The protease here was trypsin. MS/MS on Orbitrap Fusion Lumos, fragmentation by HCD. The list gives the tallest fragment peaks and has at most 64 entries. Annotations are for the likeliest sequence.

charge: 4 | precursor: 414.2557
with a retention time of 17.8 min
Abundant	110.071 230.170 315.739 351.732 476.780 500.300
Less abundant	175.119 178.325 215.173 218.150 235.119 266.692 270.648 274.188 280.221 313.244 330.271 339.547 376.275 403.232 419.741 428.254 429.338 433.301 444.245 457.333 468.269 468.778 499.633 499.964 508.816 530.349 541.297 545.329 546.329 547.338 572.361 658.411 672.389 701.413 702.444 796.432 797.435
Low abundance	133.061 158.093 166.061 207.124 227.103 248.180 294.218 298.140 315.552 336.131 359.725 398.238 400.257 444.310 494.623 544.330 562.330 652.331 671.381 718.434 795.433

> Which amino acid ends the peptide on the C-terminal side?
Arginine, R.

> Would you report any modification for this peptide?
Yes, it is modified: a TMT 6/10/11-plex tag on the N-terminus, a TMT 6/10/11-plex tag on K1 and a TMT 6/10/11-plex tag on K7.

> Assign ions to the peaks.
  175.119 y1
  266.692 y2(2+)
  718.434 y4
  359.725 y4(2+)
  428.254 y5(2+)
  476.780 y6(2+)
  294.218 b1(2+)
  351.732 b2(2+)
  400.257 b3(2+)
  158.093 y1-NH3
  701.413 y4-NH3
  419.741 y5-NH3(2+)
  468.269 y6-NH3(2+)
  544.330 internal-GEK[+229.1629]
  110.071 imm H
  230.170 intact tag

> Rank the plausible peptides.
[+229.1629]-K[+229.1629]DPHGEK[+229.1629]R (99%)

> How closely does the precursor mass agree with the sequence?
Theoretical m/z 414.2555; mass error +0.4 ppm.

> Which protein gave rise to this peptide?
Death-inducer obliterator 1 (DIDO1, Q9BTC0), residues 1846 to 1853.

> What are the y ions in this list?
y1, y2, y4, y5 and y6.

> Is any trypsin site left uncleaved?
2, namely after K1 and K7.